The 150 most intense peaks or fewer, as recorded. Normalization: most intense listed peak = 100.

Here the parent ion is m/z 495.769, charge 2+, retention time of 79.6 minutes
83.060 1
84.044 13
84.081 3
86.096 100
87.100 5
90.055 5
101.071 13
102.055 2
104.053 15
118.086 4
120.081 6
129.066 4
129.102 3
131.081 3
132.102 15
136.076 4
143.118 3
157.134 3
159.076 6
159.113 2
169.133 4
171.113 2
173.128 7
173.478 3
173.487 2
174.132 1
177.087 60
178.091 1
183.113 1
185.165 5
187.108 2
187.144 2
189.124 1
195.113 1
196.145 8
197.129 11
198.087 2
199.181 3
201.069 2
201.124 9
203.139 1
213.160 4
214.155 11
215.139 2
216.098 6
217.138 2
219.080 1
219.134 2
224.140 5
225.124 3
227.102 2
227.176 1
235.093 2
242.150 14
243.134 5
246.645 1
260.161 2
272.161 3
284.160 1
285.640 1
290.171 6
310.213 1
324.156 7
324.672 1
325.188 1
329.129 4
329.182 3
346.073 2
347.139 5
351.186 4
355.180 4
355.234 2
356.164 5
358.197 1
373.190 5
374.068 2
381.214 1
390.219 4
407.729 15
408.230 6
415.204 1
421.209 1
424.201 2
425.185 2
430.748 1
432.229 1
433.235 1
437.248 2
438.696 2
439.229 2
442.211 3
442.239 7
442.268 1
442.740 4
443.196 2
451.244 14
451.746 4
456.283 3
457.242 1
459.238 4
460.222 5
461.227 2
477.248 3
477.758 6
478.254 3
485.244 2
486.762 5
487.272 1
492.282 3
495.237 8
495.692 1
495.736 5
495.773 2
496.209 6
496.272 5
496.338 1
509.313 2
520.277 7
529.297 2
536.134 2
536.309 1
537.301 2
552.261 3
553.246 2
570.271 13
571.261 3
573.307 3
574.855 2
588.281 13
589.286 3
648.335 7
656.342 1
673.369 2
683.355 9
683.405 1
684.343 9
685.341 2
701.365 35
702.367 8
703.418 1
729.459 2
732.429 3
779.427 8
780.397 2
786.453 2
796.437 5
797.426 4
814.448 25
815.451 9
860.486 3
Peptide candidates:
1. QIMSQILSA, probability 99%
Mods: none; Elemental formula: C42H75N11O14S; Theoretical neutral mass: 989.5216 Da; Intensity explained: 60%; Backbone bonds with an ion: 7 of 8; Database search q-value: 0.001; Protein match: Dual E2 ubiquitin-conjugating enzyme/E3 ubiquitin-protein ligase BIRC6 (BIRC6, Q9NR09); Observed mass: 989.523 Da; Residues whose order the peaks leave open: Q1-I2
Fragment assignments:
Imm-Q-NH3: 84.044
Imm-L/I: 86.096
Imm-L/I isotope: 87.100
y1+: 90.055
a1+: 101.071
Imm-M: 104.053
y2-H2O+: 159.076
internal-LS-CO: 173.128
internal-LS-CO isotope: 174.132
y2+: 177.087
y2+ isotope: 178.091
internal-LS-H2O: 183.113
internal-SQ-H2O: 198.087
internal-IL-CO: 199.181
internal-MS-H2O: 201.069
internal-LS: 201.124
a2+: 214.155
internal-SQ: 216.098
internal-MS: 219.080
b2-H2O+: 224.140
b2-NH3+: 225.124
internal-IL: 227.176
b2+: 242.150
y3-H2O+: 272.161
y3+: 290.171
internal-MSQ-H2O: 329.129
internal-SQI: 329.182
internal-MSQ: 347.139
b3-H2O+: 355.180
internal-QIL: 355.234
b3-NH3+: 356.164
b3+: 373.190
a4+: 432.229
b4-H2O+: 442.211
internal-SQIL: 442.268
b4-NH3+: 443.196
b4+: 460.222
b4+ isotope: 461.227
prec-H2O++: 486.762
b5-H2O+: 570.271
b5+: 588.281
b5+ isotope: 589.286
a6+: 673.369
b6-H2O+: 683.355
b6-NH3+: 684.343
b6-NH3+ isotope: 685.341
b6+: 701.365
b6+ isotope: 702.367
a7+: 786.453
b7-H2O+: 796.437
b7-NH3+: 797.426
b7+: 814.448
b7+ isotope: 815.451

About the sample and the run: Taxonomy: Homo sapiens. Enzyme: none (no digestion step). The fragmentation method was HCD, and the measurements were made on Orbitrap Fusion.